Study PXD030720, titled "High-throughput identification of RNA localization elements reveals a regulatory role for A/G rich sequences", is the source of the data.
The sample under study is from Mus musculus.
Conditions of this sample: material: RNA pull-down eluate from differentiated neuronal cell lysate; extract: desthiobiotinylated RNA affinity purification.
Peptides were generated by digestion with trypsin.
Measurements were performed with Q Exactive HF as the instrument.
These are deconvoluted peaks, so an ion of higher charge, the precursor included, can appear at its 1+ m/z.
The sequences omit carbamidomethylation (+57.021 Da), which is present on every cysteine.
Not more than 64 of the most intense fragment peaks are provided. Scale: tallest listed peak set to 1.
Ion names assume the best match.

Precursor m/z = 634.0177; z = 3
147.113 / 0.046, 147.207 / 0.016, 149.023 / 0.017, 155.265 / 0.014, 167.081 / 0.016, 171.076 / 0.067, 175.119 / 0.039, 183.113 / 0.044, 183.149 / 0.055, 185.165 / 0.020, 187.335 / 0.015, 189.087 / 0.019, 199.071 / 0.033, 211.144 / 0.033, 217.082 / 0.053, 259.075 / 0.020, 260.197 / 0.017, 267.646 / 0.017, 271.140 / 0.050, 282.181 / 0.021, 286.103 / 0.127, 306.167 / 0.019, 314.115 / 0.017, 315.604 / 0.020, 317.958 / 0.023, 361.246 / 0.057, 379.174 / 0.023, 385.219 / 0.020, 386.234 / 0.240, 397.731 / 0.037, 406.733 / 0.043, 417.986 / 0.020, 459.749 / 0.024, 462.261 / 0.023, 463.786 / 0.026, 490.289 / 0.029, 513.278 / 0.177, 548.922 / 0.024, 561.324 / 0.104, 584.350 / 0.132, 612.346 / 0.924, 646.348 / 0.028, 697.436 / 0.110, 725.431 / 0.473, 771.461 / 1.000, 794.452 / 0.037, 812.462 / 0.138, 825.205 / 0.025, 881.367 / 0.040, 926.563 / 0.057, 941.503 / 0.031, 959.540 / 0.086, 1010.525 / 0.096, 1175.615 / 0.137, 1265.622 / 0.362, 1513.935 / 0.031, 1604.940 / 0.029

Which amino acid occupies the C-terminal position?
Lysine, written K.

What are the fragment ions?
147.113 -> y1, 260.197 -> y2, 361.246 -> y3, 490.289 -> y4, 561.324 -> y5, 771.461 -> y7, 386.234 -> y7^2+, 959.540 -> y9, 1175.615 -> y11, 385.219 -> b3, 513.278 -> b5, 612.346 -> b6, 725.431 -> b7, 812.462 -> b8, 406.733 -> b8^2+, 941.503 -> b9, 794.452 -> b8-18, 397.731 -> b8-18^2+, 1010.525 -> b10-18, 584.350 -> a6, 697.436 -> a7, 171.076 -> int ST-18, 183.149 -> int PI-28, 189.087 -> int ST, 199.071 -> int SE-18, 211.144 -> int PI, 217.082 -> int SE, 282.181 -> int PIA

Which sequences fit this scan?
RIDGAVISESTPIAETIK (confidence 99%)

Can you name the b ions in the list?
b3, b5, b6, b7, b8 and b9.

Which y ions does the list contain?
y1, y2, y3, y4, y5, y7, y9 and y11.

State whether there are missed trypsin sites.
n = 1; after R1.